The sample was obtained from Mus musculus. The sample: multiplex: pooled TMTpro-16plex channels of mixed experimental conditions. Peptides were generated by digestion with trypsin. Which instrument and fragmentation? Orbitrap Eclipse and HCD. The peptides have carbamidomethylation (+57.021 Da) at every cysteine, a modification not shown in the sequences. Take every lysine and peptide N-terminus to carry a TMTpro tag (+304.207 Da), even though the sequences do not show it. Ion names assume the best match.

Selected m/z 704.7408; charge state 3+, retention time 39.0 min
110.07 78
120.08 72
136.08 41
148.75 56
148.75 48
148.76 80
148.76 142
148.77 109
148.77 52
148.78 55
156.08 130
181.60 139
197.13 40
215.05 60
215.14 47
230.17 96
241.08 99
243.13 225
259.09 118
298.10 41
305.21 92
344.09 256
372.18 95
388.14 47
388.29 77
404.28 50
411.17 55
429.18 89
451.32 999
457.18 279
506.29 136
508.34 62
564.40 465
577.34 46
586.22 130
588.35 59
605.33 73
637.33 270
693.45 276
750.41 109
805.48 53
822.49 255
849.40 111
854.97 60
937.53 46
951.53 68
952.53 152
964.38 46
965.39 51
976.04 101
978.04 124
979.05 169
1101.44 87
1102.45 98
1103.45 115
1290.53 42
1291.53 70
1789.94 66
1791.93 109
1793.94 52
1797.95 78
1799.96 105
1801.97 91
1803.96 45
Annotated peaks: -
Candidate sequences: unidentified
Precursor neutral mass: 2111.201 Da